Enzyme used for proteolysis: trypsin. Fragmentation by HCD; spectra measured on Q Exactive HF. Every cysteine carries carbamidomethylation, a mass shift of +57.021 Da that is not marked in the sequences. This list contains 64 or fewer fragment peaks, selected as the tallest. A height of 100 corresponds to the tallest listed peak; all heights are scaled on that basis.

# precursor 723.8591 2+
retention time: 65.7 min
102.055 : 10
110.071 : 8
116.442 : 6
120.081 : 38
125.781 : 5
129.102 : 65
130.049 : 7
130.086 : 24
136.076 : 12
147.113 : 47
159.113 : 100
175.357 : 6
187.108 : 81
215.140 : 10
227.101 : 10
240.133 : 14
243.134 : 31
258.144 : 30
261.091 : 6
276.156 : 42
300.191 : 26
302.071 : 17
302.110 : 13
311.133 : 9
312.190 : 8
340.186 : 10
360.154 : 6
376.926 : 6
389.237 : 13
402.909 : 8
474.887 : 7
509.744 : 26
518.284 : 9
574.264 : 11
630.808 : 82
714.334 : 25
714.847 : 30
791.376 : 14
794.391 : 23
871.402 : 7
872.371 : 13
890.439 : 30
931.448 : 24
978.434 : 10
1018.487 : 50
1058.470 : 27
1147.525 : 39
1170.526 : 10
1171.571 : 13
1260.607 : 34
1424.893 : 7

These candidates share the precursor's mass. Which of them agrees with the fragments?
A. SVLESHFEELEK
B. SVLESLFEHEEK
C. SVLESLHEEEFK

A: SVLESHFEELEK. Matched ions (b and y): 16 for A, 12 for B and 10 for C.

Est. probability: 99%
Assigned peaks: 102.055: Imm-E, 110.071: Imm-H, 120.081: Imm-F, 129.102: y1-H2O, 130.086: y1-NH3, 147.113: y1, 159.113: a2, 187.108: b2, 215.140: LE-CO internal, 243.134: LE internal, 258.144: y2-H2O, 276.156: y2, 300.191: b3, 389.237: y3, 509.744: y8²⁺, 518.284: y4, 574.264: y9²⁺, 630.808: y10²⁺, 714.847: parent-H2O²⁺, 794.391: y6, 931.448: y7, 1018.487: y8, 1058.470: b9, 1147.525: y9, 1171.571: b10, 1260.607: y10